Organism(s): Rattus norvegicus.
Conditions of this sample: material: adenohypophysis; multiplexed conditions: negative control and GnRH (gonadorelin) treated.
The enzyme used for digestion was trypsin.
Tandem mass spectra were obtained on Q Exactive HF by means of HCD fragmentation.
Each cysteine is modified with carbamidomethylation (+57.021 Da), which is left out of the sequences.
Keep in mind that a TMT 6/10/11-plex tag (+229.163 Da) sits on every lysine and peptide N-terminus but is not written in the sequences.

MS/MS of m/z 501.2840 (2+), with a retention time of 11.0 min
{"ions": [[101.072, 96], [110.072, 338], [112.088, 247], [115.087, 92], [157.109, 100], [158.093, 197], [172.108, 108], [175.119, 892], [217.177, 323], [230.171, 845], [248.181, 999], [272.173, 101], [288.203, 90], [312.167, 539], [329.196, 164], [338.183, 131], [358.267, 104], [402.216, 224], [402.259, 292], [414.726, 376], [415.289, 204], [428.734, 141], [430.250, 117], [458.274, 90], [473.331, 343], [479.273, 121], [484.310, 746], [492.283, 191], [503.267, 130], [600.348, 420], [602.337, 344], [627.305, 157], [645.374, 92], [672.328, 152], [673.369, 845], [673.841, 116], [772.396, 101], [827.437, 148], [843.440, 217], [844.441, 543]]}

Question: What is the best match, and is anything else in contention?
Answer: GDTVAPGR
Probability: 0.99

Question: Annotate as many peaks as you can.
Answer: 175.119 (y1), 329.196 (y3), 600.348 (y6), 402.216 (b2), 503.267 (b3), 602.337 (b4), 673.369 (b5), 827.437 (b7), 157.109 (y1-18), 158.093 (y1-17), 312.167 (y3-17), 645.374 (a5), 492.283 (p-18^2+), 112.088 (immonium R-17), 230.171 (tag ion)

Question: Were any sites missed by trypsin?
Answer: No.

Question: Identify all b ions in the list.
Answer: b2, b3, b4, b5 and b7.

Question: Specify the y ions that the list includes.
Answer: y1, y3 and y6.

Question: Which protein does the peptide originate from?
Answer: Laminin subunit alpha-5 (Lama5, F1MAN8), residues 2856 to 2863; the same sequence is also encoded elsewhere (other genes: 1).